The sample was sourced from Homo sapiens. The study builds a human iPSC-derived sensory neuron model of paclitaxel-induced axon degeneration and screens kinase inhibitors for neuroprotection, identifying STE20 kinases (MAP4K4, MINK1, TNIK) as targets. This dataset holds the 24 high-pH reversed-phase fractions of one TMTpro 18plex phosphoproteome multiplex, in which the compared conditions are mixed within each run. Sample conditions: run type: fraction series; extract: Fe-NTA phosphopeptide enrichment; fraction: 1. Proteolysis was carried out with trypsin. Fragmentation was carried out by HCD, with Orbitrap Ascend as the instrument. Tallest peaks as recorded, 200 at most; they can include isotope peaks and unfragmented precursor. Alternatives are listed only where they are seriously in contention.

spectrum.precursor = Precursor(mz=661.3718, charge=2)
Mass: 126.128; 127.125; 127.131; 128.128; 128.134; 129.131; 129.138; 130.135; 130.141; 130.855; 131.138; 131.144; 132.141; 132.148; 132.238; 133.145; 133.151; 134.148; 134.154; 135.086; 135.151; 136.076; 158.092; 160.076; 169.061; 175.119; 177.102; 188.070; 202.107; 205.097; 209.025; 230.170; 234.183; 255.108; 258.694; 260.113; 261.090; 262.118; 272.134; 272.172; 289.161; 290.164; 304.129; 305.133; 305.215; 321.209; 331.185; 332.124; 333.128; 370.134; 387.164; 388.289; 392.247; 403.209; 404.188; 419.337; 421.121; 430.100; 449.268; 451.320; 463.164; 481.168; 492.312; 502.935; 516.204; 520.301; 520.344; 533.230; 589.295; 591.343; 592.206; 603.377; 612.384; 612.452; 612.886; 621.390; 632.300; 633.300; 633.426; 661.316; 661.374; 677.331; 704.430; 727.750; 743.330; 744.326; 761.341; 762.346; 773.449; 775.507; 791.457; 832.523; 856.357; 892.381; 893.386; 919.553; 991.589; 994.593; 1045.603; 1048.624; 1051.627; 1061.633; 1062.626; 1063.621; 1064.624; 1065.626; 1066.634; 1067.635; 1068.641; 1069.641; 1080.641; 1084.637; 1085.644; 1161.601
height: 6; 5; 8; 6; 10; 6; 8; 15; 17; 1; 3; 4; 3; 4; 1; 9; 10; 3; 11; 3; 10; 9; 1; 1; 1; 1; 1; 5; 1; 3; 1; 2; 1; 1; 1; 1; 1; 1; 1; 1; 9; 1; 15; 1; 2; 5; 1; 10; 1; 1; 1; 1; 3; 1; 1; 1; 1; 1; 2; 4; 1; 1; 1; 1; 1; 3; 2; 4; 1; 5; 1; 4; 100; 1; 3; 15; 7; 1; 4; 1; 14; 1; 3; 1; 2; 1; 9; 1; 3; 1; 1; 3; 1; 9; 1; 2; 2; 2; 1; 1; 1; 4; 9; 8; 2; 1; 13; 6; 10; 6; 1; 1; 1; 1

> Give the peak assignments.
m/z 612.384: precursor-H3PO4++
m/z 130.141: reporter
m/z 130.135: reporter
m/z 661.374: precursor++
m/z 134.154: reporter
m/z 128.134: reporter
m/z 133.151: reporter
m/z 135.151: reporter
m/z 133.145: reporter
m/z 129.138: reporter
m/z 127.131: reporter
m/z 126.128: reporter
m/z 129.131: reporter
m/z 128.128: reporter
m/z 591.343: b4
m/z 127.125: reporter
m/z 132.148: reporter
m/z 131.144: reporter
m/z 633.426: y3-H3PO4
m/z 451.320: y1
m/z 134.148: reporter
m/z 131.138: reporter
m/z 704.430: b5
m/z 612.886: precursor-H3PO4++ 13C
m/z 132.141: reporter
m/z 773.449: b6-H3PO4
m/z 392.247: b1
m/z 832.523: y6-H3PO4
m/z 520.301: b3
m/z 520.344: y2-H3PO4
m/z 305.215: whole tag
m/z 449.268: b2
m/z 492.312: a3
m/z 775.507: y5-H3PO4

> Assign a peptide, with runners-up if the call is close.
(+304.21)-SGAALS(+79.97)K(+304.21), confident

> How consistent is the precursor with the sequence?
The calculated value is m/z 661.3723, and the resulting error is -0.7 ppm.

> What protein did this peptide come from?
Poly [ADP-ribose] polymerase 1 (PARP1, P09874), residues 499 to 505.